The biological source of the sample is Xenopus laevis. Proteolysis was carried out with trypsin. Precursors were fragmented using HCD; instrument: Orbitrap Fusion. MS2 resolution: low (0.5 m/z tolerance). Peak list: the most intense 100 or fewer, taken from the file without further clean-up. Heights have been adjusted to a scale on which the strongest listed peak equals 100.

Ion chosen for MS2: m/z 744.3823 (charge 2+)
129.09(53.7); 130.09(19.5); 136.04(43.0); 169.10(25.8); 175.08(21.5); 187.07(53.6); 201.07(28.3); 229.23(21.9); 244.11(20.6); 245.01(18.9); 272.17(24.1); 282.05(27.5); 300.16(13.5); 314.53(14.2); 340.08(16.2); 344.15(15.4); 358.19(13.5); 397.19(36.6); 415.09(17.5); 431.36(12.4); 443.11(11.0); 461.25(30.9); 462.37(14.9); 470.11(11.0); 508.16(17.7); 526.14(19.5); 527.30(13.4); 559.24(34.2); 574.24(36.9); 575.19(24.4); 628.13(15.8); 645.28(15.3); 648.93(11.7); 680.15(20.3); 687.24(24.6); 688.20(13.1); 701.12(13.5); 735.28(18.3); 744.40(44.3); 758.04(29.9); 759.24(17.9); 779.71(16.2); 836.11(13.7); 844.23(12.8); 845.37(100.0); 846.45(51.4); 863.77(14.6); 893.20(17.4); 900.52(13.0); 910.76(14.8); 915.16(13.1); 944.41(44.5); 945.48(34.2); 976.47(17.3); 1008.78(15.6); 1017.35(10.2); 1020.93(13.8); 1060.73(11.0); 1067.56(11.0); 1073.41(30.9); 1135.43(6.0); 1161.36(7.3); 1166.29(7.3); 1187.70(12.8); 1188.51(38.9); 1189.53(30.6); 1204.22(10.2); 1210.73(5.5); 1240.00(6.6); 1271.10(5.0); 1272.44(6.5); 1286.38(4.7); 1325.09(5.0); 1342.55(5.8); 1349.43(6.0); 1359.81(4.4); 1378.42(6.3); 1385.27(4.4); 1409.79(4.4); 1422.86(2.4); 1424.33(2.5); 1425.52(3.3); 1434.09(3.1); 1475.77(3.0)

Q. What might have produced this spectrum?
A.
  EGLDEVSAIINEAK, 0.99

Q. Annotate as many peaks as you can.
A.
461.25	y4
574.24	y5 +I
687.24	y6 +I
845.37	y8 +SA
944.41	y9 +V
1073.41	y10 +E
1188.51	y11 +D
187.07	b2 +EG
300.16	b3 +L
415.09	b4 +D
129.09	y1-H2O
201.07	y2-NH3
443.11	y4-H2O
169.10	b2-H2O
282.05	b3-H2O
397.19	b4-H2O
526.14	b5-H2O
272.17	a3
735.28	parent-H2O 2+
688.20	y6 M+1
846.45	y8 M+1
945.48	y9 M+1
1189.53	y11 M+1

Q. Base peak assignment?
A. The peak at m/z 845.37 is assigned to y8, which represents the last 8 residues (SAIINEAK), charge 1+.

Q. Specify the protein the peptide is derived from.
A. Cytoskeleton-associated protein 5-A isoform X1 (ckap5.L, A0A8J1MU74), residues 875 to 888.

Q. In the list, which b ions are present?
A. b2, b3 and b4.